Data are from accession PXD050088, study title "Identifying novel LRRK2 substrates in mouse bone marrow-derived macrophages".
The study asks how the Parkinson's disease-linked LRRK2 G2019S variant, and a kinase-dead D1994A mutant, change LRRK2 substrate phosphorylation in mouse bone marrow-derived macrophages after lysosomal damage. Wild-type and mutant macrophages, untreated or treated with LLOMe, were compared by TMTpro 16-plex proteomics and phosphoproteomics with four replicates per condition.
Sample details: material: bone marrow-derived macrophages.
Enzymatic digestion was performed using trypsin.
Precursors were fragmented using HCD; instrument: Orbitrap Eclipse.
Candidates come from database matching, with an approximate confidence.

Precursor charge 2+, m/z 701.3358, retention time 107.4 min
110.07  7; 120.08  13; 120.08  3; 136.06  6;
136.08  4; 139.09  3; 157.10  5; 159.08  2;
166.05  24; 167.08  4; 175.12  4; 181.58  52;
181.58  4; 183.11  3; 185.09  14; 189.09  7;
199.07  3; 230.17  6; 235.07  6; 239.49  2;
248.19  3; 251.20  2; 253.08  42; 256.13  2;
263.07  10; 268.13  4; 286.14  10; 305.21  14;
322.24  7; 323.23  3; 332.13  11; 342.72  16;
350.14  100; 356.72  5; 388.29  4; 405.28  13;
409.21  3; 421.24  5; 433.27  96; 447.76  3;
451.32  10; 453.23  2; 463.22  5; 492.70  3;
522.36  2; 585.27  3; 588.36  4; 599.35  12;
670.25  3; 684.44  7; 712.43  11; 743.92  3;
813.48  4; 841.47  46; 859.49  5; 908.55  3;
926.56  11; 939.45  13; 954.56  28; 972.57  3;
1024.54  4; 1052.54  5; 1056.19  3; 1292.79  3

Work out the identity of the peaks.
166.05: y1 +M(ox); 253.08: y2 +S; 350.14: y3 +P; 463.22: y4 +L; 433.27: b1 +(tmtpro)-Q; 939.45: b5; 1052.54: b6 +L; 189.09: y2-CH4SO; 235.07: y2-H2O; 286.14: y3-CH4SO; 332.13: y3-H2O; 599.35: b3-H3PO4; 712.43: b4-H3PO4; 841.47: b5-H3PO4; 954.56: b6-H3PO4; 405.28: a1; 1024.54: a6; 157.10: internal PS-CO; 167.08: internal PS-H2O; 185.09: internal PS; 305.21: intact tag

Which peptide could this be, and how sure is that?
- (tmtpro)-QPS(ph)IELPSM(ox) (prob. 99%)

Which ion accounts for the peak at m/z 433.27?
At m/z 433.27: b1, corresponding to the first residue (Q), charge 1+.

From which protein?
Lymphocyte-specific protein 1 (Lsp1, P19973), residues 241 to 249.